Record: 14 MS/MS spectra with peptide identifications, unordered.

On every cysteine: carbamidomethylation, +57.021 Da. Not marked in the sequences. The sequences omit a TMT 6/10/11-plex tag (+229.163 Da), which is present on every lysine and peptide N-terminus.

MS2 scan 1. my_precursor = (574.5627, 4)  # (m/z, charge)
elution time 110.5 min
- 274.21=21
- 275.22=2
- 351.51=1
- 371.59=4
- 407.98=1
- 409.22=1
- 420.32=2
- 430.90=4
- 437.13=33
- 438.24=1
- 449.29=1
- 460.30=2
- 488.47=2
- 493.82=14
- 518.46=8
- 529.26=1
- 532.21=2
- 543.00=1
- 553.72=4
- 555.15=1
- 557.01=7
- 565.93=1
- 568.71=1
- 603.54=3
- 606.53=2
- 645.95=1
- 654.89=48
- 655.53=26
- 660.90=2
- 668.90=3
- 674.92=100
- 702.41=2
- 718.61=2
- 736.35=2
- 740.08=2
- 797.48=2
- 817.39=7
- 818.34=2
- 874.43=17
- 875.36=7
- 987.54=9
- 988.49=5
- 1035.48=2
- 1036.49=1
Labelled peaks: 674.92 = b15(3+); 654.89 = y10(2+); 437.13 = y10(3+); 274.21 = y2; 874.43 = b6; 493.82 = y12(3+); 987.54 = b7; 557.01 = y8(2+); 817.39 = b5; 875.36 = b6+i; 988.49 = b7+i; 371.59 = y8(3+); 488.47 = y7(2+); 606.53 = y9(2+); 702.41 = b4; 660.90 = b10(2+); 460.30 = b2; 818.34 = b5+i
Interpretation: ETLEDGLPVHDGKGDVR
Posterior probability: 0.99
PTMs: only the fixed ones | Precursor mass error: -2.4 ppm | Stretches of unproven order: E1-T2, L3-E4, D11-D15, V16-R17

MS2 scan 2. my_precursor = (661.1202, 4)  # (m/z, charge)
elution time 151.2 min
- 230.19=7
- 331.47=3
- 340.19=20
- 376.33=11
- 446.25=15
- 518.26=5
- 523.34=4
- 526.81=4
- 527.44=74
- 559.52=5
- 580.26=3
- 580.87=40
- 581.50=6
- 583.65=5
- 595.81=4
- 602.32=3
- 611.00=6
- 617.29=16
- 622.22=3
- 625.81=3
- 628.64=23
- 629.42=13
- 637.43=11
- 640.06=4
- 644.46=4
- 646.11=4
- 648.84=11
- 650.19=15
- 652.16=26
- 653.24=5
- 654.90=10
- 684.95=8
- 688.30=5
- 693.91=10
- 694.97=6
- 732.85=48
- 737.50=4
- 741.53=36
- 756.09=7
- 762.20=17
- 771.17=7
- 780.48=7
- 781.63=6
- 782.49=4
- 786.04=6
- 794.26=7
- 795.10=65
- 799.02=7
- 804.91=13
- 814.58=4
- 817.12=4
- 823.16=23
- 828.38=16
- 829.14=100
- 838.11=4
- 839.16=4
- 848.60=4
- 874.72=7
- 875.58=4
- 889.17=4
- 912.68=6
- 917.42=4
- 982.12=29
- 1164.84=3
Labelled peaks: 527.44 = y7(2+); 795.10 = b10(2+); 732.85 = y15(3+); 580.87 = b6(2+); 741.53 = y11(2+); 982.12 = b14(2+); 652.16 = y13(3+); 628.64 = y9(2+); 340.19 = y3(2+); 446.25 = b2; 376.33 = y1; 637.43 = b7(2+); 693.91 = b8(2+); 799.02 = y12(2+); 688.30 = b4; 559.52 = b3; 523.34 = b5(2+); 889.17 = b12(2+); 917.42 = b13(2+); 737.50 = b9(2+)
Interpretation: TDLEKDIISDTSGEFRK
Posterior probability: 0.99
PTMs: only the fixed ones | Precursor mass error: -2.3 ppm | Stretches of unproven order: T1-D2, T11-S12, F15-R16

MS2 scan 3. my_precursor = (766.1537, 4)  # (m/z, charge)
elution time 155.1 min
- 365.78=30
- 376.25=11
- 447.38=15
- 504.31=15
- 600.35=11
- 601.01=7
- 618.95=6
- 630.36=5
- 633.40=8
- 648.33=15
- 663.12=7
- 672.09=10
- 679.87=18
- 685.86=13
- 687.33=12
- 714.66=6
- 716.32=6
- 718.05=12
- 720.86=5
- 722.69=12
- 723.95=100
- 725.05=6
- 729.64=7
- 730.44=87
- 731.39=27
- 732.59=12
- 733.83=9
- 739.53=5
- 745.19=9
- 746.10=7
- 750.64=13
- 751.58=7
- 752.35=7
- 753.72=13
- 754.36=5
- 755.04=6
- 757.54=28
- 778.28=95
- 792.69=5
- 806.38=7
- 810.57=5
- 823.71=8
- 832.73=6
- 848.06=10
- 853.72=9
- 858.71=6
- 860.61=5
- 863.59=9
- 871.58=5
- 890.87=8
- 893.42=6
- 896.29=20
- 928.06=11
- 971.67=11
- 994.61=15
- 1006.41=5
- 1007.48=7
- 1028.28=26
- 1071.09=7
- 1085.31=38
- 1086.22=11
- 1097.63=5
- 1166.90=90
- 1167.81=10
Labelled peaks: 778.28 = b19(3+); 1166.90 = b19(2+); 730.44 = y4; 1085.31 = b18(2+); 365.78 = y4(2+); 731.39 = y4+i; 1028.28 = b17(2+); 896.29 = b22(3+); 447.38 = y5(2+); 648.33 = b16(3+); 504.31 = y2; 685.86 = b17(3+); 687.33 = b5; 376.25 = y1; 928.06 = b15(2+); 971.67 = b16(2+); 853.72 = b21(3+); 863.59 = b14(2+); 633.40 = y3; 1007.48 = y6; 893.42 = y5
Interpretation: TLAGDVHIVRGDFDESLNYPEQK
Posterior probability: 0.99
PTMs: only the fixed ones | Precursor mass error: -2.1 ppm | Stretches of unproven order: T1-D5, V6-D14

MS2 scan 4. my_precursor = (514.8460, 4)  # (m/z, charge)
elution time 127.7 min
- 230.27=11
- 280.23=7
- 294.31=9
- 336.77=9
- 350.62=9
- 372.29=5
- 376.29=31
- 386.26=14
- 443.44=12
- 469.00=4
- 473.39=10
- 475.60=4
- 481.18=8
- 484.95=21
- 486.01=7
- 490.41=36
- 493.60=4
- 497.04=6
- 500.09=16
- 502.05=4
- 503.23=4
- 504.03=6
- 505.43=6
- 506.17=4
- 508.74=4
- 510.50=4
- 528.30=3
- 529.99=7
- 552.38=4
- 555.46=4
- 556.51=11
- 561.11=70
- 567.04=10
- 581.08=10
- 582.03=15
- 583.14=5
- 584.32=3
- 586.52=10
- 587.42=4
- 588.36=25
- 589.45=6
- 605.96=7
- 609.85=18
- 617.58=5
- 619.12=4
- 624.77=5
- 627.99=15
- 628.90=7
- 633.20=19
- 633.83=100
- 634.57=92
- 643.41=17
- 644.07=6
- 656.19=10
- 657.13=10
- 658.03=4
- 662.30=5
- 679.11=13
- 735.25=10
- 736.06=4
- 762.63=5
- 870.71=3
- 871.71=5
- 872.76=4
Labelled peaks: 634.57 = y7-18(2+); 561.11 = b9(3+); 490.41 = b7(3+); 376.29 = y1; 588.36 = y3; 643.41 = y7(2+); 500.09 = b5(2+); 386.26 = b3(2+); 679.11 = y8(2+); 443.44 = b4(2+); 556.51 = b6(2+); 735.25 = b7(2+); 473.39 = y4(2+) or y2-18; 586.52 = y6(2+); 350.62 = b2(2+); 294.31 = b1(2+); 529.99 = y5(2+); 589.45 = y3+i
Interpretation: KIANLLKPDK
Posterior probability: 0.99
PTMs: only the fixed ones | Precursor mass error: -2.1 ppm | Stretches of unproven order: P8-D9

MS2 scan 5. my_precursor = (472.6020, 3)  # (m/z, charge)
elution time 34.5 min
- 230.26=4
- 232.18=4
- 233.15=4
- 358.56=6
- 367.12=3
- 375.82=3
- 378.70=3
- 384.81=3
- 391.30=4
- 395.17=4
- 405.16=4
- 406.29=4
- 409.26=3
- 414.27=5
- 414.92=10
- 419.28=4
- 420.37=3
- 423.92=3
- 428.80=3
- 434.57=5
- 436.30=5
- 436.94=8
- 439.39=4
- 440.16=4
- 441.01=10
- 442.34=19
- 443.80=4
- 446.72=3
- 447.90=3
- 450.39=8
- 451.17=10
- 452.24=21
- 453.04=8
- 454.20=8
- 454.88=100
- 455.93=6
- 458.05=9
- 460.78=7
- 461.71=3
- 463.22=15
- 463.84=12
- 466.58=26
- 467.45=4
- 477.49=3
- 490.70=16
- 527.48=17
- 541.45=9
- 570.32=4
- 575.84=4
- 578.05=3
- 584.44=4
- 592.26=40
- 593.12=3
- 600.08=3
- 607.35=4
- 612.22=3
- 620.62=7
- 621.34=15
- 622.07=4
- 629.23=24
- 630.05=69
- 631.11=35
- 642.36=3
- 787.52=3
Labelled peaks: 466.58 = parent-18(3+); 621.34 = b7(2+); 463.22 = y4; 414.92 = b7(3+) or y7(2+); 541.45 = b6(2+)
Interpretation: KQTHGACR
Posterior probability: 0.90
PTMs: only the fixed ones | Precursor mass error: -1.9 ppm | Stretches of unproven order: K1-H4, G5-A6

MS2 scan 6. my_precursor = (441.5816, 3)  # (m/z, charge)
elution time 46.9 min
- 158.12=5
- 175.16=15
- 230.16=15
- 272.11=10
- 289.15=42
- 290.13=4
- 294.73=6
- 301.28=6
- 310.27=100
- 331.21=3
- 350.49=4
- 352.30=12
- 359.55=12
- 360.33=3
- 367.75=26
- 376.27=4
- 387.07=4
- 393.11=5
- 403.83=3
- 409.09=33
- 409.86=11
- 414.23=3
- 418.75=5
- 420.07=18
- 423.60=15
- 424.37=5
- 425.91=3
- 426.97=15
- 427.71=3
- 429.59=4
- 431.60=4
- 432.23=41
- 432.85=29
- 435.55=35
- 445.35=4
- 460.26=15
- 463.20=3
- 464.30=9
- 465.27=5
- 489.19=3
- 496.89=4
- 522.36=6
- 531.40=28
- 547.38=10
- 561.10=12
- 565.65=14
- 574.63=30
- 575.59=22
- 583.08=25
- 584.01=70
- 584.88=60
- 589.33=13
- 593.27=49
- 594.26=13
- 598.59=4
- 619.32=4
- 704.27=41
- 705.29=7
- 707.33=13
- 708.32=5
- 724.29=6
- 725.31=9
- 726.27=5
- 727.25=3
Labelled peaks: 310.27 = y3(2+); 432.23 = a2 or y5(2+); 704.27 = b4; 435.55 = parent-18(3+); 574.63 = b6(2+); 531.40 = b5(2+); 367.75 = y4(2+); 175.16 = y1; 460.26 = b2; 589.33 = b3; 705.29 = b4+i; 158.12 = y1-17; 619.32 = y3; 496.89 = y6(2+); 331.21 = b1
Interpretation: TEEDKSR
Posterior probability: 0.99
PTMs: only the fixed ones | Precursor mass error: -1.0 ppm | Stretches of unproven order: none

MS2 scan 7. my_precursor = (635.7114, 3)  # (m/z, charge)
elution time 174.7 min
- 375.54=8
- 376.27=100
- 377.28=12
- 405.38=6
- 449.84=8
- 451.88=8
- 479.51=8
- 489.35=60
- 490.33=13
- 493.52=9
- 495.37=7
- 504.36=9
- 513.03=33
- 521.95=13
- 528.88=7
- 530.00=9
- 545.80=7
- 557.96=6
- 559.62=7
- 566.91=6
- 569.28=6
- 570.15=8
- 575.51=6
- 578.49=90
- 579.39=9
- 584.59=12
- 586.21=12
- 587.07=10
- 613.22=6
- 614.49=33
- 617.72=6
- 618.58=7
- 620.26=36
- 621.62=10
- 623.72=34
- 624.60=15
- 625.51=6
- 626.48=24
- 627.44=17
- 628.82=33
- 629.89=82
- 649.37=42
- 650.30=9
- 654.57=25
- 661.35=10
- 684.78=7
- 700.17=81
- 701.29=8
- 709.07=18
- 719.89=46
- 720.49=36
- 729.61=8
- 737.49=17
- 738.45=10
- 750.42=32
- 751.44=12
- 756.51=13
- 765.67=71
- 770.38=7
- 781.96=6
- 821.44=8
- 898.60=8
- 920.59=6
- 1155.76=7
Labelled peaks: 376.27 = y1; 578.49 = b11(2+); 629.89 = parent-18(3+); 700.17 = b13-18(2+); 765.67 = b14(2+); 489.35 = y2; 649.37 = y3; 513.03 = b10-18(2+); 628.82 = b12(2+); 750.42 = y4; 626.48 = b4; 709.07 = b13(2+); 737.49 = y13-18(2+); 490.33 = y2+i; 756.51 = b14-18(2+); 521.95 = b10(2+); 377.28 = y1+i; 751.44 = y4+i; 493.52 = b9(2+); 650.30 = y3+i; 504.36 = y7(2+); 449.84 = b8(2+); 898.60 = b8; 770.38 = b6; 1155.76 = b11; 405.38 = b7-18(2+); 920.59 = y6; 781.96 = y14(2+)
Interpretation: IAVIGSGASGLTCIK
Posterior probability: 0.99
PTMs: only the fixed ones | Precursor mass error: -2.5 ppm | Stretches of unproven order: A2-I4, G5-S6, G7-A8

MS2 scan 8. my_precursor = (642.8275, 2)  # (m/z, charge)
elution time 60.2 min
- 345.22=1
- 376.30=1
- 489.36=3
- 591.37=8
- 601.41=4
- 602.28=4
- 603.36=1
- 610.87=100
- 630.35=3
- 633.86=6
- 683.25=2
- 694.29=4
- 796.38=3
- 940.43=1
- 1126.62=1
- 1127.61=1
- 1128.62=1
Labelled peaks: 591.37 = y4; 633.86 = parent-18(2+); 694.29 = b4; 345.22 = b1; 376.30 = y1
Interpretation: DSM(+15.99)DAGSK
Posterior probability: 0.90
PTMs: oxidation on M3 | Precursor mass error: -2.2 ppm | Stretches of unproven order: S2-D4, A5-S7

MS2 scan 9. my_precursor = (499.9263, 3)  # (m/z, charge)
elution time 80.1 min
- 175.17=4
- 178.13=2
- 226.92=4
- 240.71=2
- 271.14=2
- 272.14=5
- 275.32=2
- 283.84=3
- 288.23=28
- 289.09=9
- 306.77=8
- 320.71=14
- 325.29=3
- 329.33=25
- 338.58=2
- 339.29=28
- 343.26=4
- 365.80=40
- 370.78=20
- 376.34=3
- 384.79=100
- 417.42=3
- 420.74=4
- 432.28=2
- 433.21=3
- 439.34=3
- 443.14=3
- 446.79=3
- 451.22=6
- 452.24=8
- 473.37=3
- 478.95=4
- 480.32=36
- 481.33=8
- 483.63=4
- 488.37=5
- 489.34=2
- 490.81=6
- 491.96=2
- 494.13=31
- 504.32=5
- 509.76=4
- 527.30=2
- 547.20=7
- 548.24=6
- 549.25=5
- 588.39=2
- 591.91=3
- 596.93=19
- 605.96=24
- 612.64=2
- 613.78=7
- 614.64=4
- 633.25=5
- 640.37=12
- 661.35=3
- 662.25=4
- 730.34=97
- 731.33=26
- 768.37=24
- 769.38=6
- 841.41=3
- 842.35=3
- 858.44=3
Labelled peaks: 384.79 = b4(2+); 730.34 = y6; 365.80 = y6(2+); 480.32 = b2; 494.13 = parent-18(3+); 288.23 = y2; 731.33 = y6+i; 605.96 = b8(2+); 768.37 = b4; 596.93 = b8-18(2+); 320.71 = b3(2+); 640.37 = b3; 452.24 = a2; 481.33 = b2+i; 769.38 = b4+i; 633.25 = y5; 504.32 = y4; 509.76 = y8(2+); 175.17 = y1; 343.26 = b1; 433.21 = b5(2+); 858.44 = y7; 271.14 = y2-17
Interpretation: LHCQPESELR
Posterior probability: 0.99
PTMs: only the fixed ones | Precursor mass error: -2.5 ppm | Stretches of unproven order: S7-E8

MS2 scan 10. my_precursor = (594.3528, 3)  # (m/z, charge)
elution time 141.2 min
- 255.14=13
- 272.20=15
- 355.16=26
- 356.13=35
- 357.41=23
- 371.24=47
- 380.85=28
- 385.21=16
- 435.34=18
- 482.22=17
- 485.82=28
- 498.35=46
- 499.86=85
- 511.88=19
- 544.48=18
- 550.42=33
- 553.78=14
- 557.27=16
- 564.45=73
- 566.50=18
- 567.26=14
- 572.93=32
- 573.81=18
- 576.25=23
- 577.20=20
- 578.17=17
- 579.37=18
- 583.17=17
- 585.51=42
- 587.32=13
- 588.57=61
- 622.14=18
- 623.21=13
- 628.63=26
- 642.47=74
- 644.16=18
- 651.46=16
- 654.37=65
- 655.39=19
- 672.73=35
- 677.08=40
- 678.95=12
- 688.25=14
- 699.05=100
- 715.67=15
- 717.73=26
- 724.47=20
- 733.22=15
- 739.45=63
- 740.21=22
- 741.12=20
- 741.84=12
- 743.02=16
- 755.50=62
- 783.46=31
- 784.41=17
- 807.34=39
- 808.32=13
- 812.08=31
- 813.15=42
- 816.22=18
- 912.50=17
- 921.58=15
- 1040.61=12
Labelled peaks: 699.05 = b10(2+); 499.86 = b6(2+); 564.45 = b7(2+); 654.37 = y6; 755.50 = b11(2+); 588.57 = parent-18(3+); 371.24 = b4(2+); 498.35 = y4; 585.51 = y10(2+); 783.46 = y7; 724.47 = b4-17; 655.39 = y6+i; 579.37 = y5-18; 435.34 = b5(2+); 912.50 = y8; 784.41 = y7+i; 385.21 = y3; 272.20 = y2; 255.14 = y2-17; 1040.61 = y9
Interpretation: RILEQEEGVLLPR
Posterior probability: 0.99
PTMs: only the fixed ones | Precursor mass error: -2.5 ppm | Stretches of unproven order: R1-L3, G8-V9, P12-R13

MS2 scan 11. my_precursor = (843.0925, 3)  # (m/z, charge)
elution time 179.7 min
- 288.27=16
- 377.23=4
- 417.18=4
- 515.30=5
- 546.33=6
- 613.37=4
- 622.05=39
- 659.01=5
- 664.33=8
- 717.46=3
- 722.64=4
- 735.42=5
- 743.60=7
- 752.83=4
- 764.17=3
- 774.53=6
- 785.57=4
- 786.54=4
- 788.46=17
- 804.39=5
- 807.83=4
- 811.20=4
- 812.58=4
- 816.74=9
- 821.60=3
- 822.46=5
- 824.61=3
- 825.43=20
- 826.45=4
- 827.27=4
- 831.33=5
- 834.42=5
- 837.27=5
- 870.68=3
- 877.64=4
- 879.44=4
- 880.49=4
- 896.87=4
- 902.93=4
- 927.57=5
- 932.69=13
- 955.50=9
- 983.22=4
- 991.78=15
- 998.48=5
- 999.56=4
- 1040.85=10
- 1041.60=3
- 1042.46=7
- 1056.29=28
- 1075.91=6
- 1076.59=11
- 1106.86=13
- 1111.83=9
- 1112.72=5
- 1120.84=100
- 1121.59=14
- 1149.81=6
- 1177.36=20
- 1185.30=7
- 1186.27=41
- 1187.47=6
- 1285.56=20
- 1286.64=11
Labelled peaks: 1120.84 = b18(2+); 622.05 = y10(2+); 1056.29 = b17(2+); 1177.36 = b19(2+); 1285.56 = b10; 788.46 = y6; 288.27 = y2; 991.78 = b16(2+); 932.69 = y16(2+); 1286.64 = b10+i; 1040.85 = y18(2+); 1111.83 = b18-18(2+); 664.33 = b4; 743.60 = y12(2+); 1042.46 = b8; 546.33 = y4; 822.46 = b6; 735.42 = b5; 804.39 = b6-18; 879.44 = b7; 417.18 = y3; 896.87 = y15(2+); 377.23 = b1; 717.46 = b5-18; 870.68 = b14(2+)
Interpretation: FASEASGYQDNIARLEEEIR
Posterior probability: 0.99
PTMs: only the fixed ones | Precursor mass error: +0.1 ppm | Stretches of unproven order: S3-E4, Q9-D10, N11-R14, L15-E16

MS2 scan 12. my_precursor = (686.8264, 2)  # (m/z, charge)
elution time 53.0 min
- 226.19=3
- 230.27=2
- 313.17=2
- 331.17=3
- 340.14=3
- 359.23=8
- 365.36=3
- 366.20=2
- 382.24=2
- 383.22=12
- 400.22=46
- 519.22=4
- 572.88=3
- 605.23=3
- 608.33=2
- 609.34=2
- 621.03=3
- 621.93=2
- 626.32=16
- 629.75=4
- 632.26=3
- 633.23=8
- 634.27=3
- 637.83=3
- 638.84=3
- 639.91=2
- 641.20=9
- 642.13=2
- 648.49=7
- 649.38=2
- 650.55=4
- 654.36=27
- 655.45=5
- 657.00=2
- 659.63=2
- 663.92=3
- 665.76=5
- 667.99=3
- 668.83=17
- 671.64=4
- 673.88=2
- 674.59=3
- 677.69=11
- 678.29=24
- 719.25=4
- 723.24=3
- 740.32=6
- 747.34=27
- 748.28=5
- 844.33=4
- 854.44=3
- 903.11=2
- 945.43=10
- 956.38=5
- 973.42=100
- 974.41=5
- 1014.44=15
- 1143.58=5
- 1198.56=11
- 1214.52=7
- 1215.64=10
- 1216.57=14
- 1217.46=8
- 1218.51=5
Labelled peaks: 973.42 = b6; 400.22 = y3; 747.34 = b4; 626.32 = y5; 1014.44 = y8; 383.22 = y3-17; 677.69 = parent-18(2+); 1198.56 = b8; 945.43 = a6; 633.23 = b3; 359.23 = b1; 740.32 = y6; 748.28 = b4+i; 956.38 = b6-17; 974.41 = b6+i; 519.22 = b2; 844.33 = b5; 854.44 = y7; 634.27 = b3+i; 331.17 = a1; 605.23 = a3; 608.33 = y5-18; 382.24 = y3-18
Interpretation: ECNNPEPQR
Posterior probability: 0.99
PTMs: only the fixed ones | Precursor mass error: -1.6 ppm | Stretches of unproven order: P7-Q8

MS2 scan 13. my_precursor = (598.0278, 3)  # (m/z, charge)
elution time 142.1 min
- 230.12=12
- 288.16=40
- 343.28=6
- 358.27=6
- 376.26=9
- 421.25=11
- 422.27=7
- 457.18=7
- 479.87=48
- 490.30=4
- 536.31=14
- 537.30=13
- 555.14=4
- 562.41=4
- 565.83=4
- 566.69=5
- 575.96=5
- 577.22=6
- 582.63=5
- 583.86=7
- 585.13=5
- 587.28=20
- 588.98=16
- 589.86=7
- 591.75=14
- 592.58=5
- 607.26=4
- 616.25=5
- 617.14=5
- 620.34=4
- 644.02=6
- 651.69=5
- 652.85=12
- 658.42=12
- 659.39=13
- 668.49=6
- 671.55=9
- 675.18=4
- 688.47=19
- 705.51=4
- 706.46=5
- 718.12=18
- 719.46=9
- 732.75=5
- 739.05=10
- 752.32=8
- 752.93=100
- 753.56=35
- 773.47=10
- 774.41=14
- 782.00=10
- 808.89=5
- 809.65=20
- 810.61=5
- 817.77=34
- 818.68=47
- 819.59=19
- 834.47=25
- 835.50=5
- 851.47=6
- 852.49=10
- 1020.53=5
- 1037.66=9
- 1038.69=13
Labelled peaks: 752.93 = b9(2+); 479.87 = y6(2+); 288.16 = y2; 834.47 = b5; 587.28 = y8(2+) or b6-18(2+); 809.65 = b10(2+); 688.47 = b8(2+); 718.12 = y10(2+); 659.39 = y9-18(2+); 652.85 = b7(2+); 719.46 = b4; 457.18 = b2; 668.49 = y9(2+); 358.27 = b1; 835.50 = b5+i; 620.34 = b3
Interpretation: QVYVDKLAELR
Posterior probability: 0.99
PTMs: only the fixed ones | Precursor mass error: -2.5 ppm | Stretches of unproven order: K6-L7

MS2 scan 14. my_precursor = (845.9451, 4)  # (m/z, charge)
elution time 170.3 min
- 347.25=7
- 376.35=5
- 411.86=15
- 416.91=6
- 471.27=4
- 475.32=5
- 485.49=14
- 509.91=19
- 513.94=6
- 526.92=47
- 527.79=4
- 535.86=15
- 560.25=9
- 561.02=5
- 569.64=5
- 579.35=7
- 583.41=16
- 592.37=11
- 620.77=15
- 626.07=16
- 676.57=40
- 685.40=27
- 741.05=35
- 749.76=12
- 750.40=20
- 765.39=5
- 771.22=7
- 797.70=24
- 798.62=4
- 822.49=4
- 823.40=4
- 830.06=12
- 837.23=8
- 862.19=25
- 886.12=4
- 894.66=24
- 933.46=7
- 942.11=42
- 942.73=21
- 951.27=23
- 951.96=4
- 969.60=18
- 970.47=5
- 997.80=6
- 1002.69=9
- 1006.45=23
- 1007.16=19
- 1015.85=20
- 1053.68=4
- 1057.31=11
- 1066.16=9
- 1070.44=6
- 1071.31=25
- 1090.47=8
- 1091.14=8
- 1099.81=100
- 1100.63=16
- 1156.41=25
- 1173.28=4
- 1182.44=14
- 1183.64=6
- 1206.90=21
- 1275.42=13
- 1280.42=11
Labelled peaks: 1099.81 = y15(2+); 526.92 = b7-18(2+); 942.11 = y12(2+); 741.05 = y9(2+) or b11-18(2+); 685.40 = b10(2+); 1071.31 = y14(2+); 1156.41 = y16(2+); 862.19 = y11(2+); 894.66 = b13(2+); 797.70 = y10(2+); 951.27 = b14(2+); 1006.45 = y13(2+) or b15-18(2+); 1206.90 = y17(2+); 1015.85 = b15(2+); 509.91 = y5(2+); 969.60 = b6; 626.07 = y7(2+); 620.77 = b9(2+); 535.86 = b7(2+); 411.86 = b5(2+); 1182.44 = b18(2+); 485.49 = b6(2+); 1275.42 = b20(2+); 830.06 = b12(2+); 749.76 = b11(2+); 592.37 = b8(2+); 1280.42 = y18(2+); 1066.16 = b16(2+); 1002.69 = b22(3+); 771.22 = y16(3+); 579.35 = b3; 347.25 = b4(2+); 1070.44 = b7; 416.91 = y3(2+); 376.35 = y1; 970.47 = b6+i; 475.32 = y2; 822.49 = b5; 1053.68 = b7-17
Interpretation: VIHNEFTLGEECELETMTGEKVK
Posterior probability: 0.99
PTMs: only the fixed ones | Precursor mass error: -2.9 ppm | Stretches of unproven order: V1-H3, M17-T18, G19-E20

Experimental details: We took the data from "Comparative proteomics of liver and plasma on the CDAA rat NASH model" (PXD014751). The analysed material came from Rattus norvegicus. Liver homogenised, or plasma depleted of six abundant proteins; SDS denaturation, TCEP/iodoacetamide, acetone precipitation, trypsin/LysC digest, TMT labelling, high-pH reversed-phase fractionation into 8 fractions; nanoLC C18 75 cm, Orbitrap Fusion Lumos SPS-MS3. Sample details: strain: Han Wistar (RjHan:WI); time: 12 weeks on diet; diet: CDAA and CSAA animals mixed in one TMT plex. Proteins were subjected to digestion with trypsin. Which instrument and fragmentation? Orbitrap Fusion Lumos and CID. Fragments were measured at unit resolution, so match them within 0.5 m/z.